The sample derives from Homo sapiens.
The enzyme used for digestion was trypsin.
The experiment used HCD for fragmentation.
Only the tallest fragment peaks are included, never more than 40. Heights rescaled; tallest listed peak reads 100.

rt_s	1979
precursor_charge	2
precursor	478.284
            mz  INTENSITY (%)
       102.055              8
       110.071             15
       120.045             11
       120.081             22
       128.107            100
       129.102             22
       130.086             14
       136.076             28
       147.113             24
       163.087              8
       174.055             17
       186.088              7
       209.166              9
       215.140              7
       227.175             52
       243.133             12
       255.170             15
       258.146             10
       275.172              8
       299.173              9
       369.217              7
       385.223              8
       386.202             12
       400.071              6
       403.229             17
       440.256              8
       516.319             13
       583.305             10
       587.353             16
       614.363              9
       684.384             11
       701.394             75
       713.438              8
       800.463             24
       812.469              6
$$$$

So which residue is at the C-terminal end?
K (lysine).

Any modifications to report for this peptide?
Yes. To report: acetylation on the N-terminus.

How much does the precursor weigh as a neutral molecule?
Taking the proton mass 1.00728 off the m/z and then multiplying by 2 gives 954.553 Da.

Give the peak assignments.
147.113: y1+
275.172: y2+
403.229: y3+
516.319: y4+
587.353: y5+
701.394: y6+
800.463: y7+
255.170: b2+
369.217: b3+
440.256: b4+
129.102: y1-H2O+
130.086: y1-NH3+
258.146: y2-NH3+
385.223: y3-H2O+
386.202: y3-NH3+
128.107: a1+
227.175: a2+
186.088: NA internal
299.173: NAI internal

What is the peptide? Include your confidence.
[Acetyl]-LVNAIQQK - near certain, 99%

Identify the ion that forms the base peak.
For m/z 128.107, the assignment is a1+: the first residue (L), charge 1+, minus CO.

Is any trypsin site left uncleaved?
None.

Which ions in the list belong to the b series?
b2, b3 and b4.

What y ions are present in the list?
y1, y2, y3, y4, y5, y6 and y7.